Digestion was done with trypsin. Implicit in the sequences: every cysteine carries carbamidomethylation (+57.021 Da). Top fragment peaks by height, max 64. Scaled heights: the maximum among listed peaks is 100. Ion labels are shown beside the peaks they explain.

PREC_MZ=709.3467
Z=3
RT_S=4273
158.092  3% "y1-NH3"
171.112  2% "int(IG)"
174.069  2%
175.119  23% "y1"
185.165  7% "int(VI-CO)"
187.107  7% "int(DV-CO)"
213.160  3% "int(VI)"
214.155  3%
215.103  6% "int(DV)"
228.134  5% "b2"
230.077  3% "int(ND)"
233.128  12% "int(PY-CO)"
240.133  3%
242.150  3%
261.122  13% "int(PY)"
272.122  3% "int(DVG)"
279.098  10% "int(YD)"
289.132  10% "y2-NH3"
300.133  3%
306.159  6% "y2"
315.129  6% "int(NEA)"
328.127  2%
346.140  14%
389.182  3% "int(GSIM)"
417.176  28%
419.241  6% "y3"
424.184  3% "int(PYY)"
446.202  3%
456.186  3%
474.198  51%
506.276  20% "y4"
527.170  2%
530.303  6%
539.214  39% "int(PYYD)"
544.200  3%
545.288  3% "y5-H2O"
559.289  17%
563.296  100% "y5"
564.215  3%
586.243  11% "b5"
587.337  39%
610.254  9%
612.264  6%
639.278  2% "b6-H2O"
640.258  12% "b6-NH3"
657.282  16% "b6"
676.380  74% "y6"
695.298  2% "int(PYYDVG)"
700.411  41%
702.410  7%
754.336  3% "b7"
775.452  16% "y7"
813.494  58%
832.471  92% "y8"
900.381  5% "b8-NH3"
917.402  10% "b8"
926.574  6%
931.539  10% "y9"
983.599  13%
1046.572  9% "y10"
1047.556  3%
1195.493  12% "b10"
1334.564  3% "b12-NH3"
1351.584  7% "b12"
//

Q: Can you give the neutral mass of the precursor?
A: A neutral mass of 2125.018 Da follows from (m/z − 1.00728) × 3.

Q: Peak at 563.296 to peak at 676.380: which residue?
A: Spacing 113.084 -> leucine or isoleucine (L/I), residue mass 113.084.

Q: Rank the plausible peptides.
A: LNDNEAPYYDVGVIGSIMR (firm, 99%)

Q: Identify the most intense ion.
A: The peak at m/z 563.296 comes from y5, that is, the last 5 residues (GSIMR), charge 1+.

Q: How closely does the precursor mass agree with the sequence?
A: Since the calculated m/z is 709.3456, the error works out to +1.5 ppm.

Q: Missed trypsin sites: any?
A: The peptide contains none.

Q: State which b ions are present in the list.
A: b2, b5, b6, b7, b8, b10 and b12.